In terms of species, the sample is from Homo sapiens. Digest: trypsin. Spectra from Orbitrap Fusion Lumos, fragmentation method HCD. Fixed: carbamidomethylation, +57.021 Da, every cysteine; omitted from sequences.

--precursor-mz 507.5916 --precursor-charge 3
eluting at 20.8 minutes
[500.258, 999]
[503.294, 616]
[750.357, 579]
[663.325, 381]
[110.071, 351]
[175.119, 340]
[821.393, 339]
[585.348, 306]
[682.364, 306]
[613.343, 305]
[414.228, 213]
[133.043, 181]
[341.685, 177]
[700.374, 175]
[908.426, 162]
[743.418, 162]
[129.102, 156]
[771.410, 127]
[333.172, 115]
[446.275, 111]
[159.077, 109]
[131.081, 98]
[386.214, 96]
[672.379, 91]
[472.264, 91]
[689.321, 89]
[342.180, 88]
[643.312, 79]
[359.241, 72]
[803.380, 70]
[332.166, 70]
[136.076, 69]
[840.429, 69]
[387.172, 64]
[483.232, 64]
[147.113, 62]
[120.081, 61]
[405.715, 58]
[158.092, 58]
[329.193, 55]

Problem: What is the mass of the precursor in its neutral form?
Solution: Result 1519.753 Da; calc: (m/z − 1.00728) × 3.

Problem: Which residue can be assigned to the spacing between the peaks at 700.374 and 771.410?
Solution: Gap of 71.036 observed, consistent with residue mass 71.037 for alanine (A).

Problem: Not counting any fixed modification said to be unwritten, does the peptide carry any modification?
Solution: None.

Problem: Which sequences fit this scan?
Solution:
1. RATGNLSASCGSALR | 99%

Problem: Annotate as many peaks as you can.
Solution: 175.119 (y1 +R), 359.241 (y3 +AL), 446.275 (y4 +S), 503.294 (y5 +G), 663.325 (y6 +C), 332.166 (y6^2), 750.357 (y7 +S), 821.393 (y8 +A), 908.426 (y9 +S), 329.193 (b3 +RAT), 386.214 (b4 +G), 500.258 (b5 +N), 613.343 (b6 +L), 700.374 (b7 +S), 771.410 (b8 +A), 158.092 (y1-NH3), 803.380 (y8-H2O), 483.232 (b5-NH3), 682.364 (b7-H2O), 341.685 (b7-H2O^2), 342.180 (b7-NH3^2), 840.429 (b9-H2O), 472.264 (a5), 585.348 (a6), 672.379 (a7), 743.418 (a8), 131.081 (internal TG-CO), 159.077 (internal TG), 133.043 (immonium C(cam))

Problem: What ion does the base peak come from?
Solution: The m/z 500.258 peak is b5, meaning the first 5 residues (RATGN), charge 1+.